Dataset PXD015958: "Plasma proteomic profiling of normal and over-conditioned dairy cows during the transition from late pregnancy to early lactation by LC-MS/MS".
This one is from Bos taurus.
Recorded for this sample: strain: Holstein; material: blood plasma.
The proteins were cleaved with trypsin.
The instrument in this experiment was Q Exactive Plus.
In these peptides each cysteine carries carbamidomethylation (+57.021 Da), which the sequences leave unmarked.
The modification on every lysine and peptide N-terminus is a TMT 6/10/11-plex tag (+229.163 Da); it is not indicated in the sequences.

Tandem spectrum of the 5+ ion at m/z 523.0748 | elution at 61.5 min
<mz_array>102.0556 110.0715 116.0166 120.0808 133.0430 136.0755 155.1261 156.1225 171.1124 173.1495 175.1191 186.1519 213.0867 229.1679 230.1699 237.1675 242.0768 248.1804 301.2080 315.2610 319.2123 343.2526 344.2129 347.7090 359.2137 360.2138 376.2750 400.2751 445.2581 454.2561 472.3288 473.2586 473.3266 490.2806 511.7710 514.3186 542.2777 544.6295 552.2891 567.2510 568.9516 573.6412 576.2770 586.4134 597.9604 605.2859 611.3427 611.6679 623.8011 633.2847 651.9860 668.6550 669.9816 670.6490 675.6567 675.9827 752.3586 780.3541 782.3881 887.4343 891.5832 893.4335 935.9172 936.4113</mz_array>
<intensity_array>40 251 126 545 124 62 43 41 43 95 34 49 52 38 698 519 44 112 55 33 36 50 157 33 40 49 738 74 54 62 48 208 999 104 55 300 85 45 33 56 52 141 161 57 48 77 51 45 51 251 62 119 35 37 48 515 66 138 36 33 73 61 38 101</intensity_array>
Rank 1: NECFLSHKDDSPDLPK + a sodium ion in place of a proton (+21.982 Da) (site open) 90%
Protein match: Albumin (ALB, P02769)
Taxon: Bos taurus
Peak labels: immonium E at 102.0556, immonium H at 110.0715, immonium F at 120.0808, immonium C(cam) at 133.0430, intact tag at 230.1699, y2++ at 237.1675, b1 at 344.2129, y1 at 376.2750, a2 at 445.2581, y6++ at 454.2561, b2 at 473.2586, y2 at 473.3266, y7++ at 511.7710, y10+++ at 544.6295, b10+++ at 568.9516, y11+++ at 573.6412, y3 at 586.4134, b11+++ at 597.9604, a3 at 605.2859, b3 at 633.2847, b13+++ at 675.9827, a4 at 752.3586, b4 at 780.3541, b11-H2O++ at 887.4343, b5 at 893.4335